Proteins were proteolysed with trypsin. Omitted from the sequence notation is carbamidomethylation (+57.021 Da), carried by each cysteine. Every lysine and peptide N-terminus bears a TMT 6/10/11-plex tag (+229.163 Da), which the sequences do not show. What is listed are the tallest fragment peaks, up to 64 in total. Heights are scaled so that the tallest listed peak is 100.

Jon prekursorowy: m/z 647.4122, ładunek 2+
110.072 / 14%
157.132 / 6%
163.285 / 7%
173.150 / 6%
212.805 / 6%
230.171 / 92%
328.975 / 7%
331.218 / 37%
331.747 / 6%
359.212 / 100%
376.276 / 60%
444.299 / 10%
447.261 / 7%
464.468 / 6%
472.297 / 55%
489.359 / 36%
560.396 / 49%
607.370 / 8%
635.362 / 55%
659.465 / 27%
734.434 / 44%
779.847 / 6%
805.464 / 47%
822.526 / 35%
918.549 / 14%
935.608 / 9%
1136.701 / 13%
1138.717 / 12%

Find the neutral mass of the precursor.
A neutral mass of 1292.810 Da follows from (m/z − 1.00728) × 2.

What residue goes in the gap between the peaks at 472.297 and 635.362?
Taking the difference yields 163.065, in agreement with tyrosine (Y), residue mass 163.063.

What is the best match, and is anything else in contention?
EIYVAIK, probability 99%

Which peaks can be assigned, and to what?
b1 359.212
cleaved tag 230.171
y1 376.276
b2 472.297
b3 635.362
y3 560.396
b5 805.464
b4 734.434
a1 331.218
y2 489.359
y5 822.526
y4 659.465
b6 918.549
a2 444.299
y6 935.608
a3 607.370
IYVA internal 447.261

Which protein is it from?
Ephrin type-B receptor 1 (EPHB1, P54762), residues 645 to 651.